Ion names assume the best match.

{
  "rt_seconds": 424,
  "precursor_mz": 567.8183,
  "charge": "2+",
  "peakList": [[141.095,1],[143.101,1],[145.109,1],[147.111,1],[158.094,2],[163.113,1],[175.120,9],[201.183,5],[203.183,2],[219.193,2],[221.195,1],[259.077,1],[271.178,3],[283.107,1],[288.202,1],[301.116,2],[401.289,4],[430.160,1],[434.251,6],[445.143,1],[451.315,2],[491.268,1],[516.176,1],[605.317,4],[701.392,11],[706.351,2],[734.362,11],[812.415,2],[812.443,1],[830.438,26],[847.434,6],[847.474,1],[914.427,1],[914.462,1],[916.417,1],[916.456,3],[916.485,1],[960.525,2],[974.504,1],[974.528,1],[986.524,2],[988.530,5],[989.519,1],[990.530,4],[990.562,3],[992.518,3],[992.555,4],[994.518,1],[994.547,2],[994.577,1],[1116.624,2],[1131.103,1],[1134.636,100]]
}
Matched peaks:
y1 +R	175.120
y2 +I	288.202
y3 +I	401.289
y6 +GNE	701.392
b1 +[iTRAQ8plex]-E	434.251
b2 +G	491.268
b3 +N	605.317
b4 +E	734.362
b5 +I	847.434
b6 +I	960.525
y1-NH3	158.094
y2-NH3	271.178
precursor	1134.636
internal-GNE	301.116
Leading candidate: [iTRAQ8plex]-EGNEIIR (confidence 99%)
Formula: C41[13C]7H83N14[15N]O16
Calculated mass: 1133.6347 Da
Precursor error: -11.2 ppm
Observed mass: 1133.622 Da

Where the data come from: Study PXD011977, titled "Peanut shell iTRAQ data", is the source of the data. organism=Arachis hypogaea. Experimental condition: run type: fraction series; material: shell; extract: high-pH reversed-phase peptide fraction; itraq channels: mixed treatment conditions. The proteins were cleaved with trypsin. The mass spectrometer used for acquisition was TripleTOF 5600.